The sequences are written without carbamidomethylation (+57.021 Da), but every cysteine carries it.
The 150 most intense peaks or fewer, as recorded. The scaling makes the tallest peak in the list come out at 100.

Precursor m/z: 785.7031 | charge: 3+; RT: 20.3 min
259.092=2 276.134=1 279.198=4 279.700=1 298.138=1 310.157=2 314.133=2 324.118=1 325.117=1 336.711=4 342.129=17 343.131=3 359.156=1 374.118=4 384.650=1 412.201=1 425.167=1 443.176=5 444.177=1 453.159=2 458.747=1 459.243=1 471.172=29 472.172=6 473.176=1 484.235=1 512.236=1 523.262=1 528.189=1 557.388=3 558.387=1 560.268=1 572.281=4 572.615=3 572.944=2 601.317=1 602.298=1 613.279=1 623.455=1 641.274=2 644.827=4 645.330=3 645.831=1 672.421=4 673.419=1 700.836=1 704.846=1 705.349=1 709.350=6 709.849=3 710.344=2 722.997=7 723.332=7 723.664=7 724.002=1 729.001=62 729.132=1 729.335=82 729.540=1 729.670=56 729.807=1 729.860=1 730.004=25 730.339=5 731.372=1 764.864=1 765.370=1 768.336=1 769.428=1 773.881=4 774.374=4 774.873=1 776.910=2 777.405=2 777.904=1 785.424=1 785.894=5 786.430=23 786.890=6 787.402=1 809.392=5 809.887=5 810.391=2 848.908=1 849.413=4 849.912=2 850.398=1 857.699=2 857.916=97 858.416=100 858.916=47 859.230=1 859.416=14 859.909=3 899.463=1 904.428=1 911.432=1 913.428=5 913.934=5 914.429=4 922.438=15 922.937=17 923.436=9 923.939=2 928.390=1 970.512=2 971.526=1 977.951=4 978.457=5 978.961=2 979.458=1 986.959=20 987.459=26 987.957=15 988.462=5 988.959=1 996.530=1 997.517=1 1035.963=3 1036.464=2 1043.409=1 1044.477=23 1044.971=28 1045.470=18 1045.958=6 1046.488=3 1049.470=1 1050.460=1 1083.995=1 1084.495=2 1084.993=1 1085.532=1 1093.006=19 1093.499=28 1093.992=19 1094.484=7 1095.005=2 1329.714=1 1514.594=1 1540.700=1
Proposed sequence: GLPDEEPAEESGVEEDDIIRR
Confidence in the match: firm, 99%
Precursor error: +0.0 ppm
Share of listed intensity explained: 84%
Order not shown by the fragments: G1-L2, A8-E9, G12-E14, E15-D16, I18-R21
Labelled peaks:
internal EE: 259.092
y4++: 279.198
y4++ 13C: 279.700
internal EPA: 298.138
internal PDE-H2O: 324.118
y5++: 336.711
internal PDE: 342.129
internal PDE 13C: 343.131
internal DEE: 374.118
y7++: 458.747
internal PDEE: 471.172
internal PDEE 13C: 472.172
internal PDEE 13C2: 473.176
b5: 512.236
y4: 557.388
y4 13C: 558.387
y10++: 601.317
a6: 613.279
b6: 641.274
y11++: 644.827
y11++ 13C: 645.330
y11++ 13C2: 645.831
y5: 672.421
y5 13C: 673.419
y12-NH3++: 700.836
y12++: 709.350
y12++ 13C: 709.849
y19+++: 729.001
y19+++ 13C: 729.335
y19+++ 13C2: 729.670
y19+++ 13C3: 730.004
y13-H2O++: 764.864
y13-H2O++ 13C: 765.370
y6-H2O: 769.428
y14++: 809.392
y14++ 13C: 809.887
y14++ 13C2: 810.391
y15-H2O++: 848.908
y15++: 857.916
y15++ 13C: 858.416
y15++ 13C2: 858.916
y15++ 13C3: 859.416
y7-NH3: 899.463
y16-H2O++: 913.428
y16-H2O++ 13C: 913.934
y16-H2O++ 13C2: 914.429
y16++: 922.438
y16++ 13C: 922.937
y16++ 13C2: 923.436
y16++ 13C3: 923.939
y17-H2O++: 977.951
y17-H2O++ 13C: 978.457
y17-H2O++ 13C2: 978.961
y17-H2O++ 13C3: 979.458
y17++: 986.959
y17++ 13C: 987.459
y17++ 13C2: 987.957
y17++ 13C3: 988.462
y18-NH3++: 1035.963
y18-NH3++ 13C: 1036.464
y18++: 1044.477
y18++ 13C: 1044.971
y18++ 13C2: 1045.470
y19-H2O++: 1083.995
y19-NH3++: 1084.495
y19-NH3++ 13C: 1084.993
y19++: 1093.006
y19++ 13C: 1093.499
y19++ 13C2: 1093.992

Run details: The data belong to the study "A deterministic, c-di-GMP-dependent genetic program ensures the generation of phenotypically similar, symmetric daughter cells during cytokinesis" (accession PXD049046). Taxonomy: Myxococcus xanthus. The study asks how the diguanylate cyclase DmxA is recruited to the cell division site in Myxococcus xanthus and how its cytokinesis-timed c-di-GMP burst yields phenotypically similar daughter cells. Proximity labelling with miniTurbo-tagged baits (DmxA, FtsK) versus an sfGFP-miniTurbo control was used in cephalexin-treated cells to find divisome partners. Experimental condition: material: cells; treatment: biotin 100 µM and cephalexin 35 µg/ml; time: 4 h; medium: 1% CTT liquid medium; extract: streptavidin enrichment of biotinylated proteins, on-bead tryptic digest. Cleavage enzyme: trypsin. The spectra come from Orbitrap Exploris 480, and fragmentation was by HCD.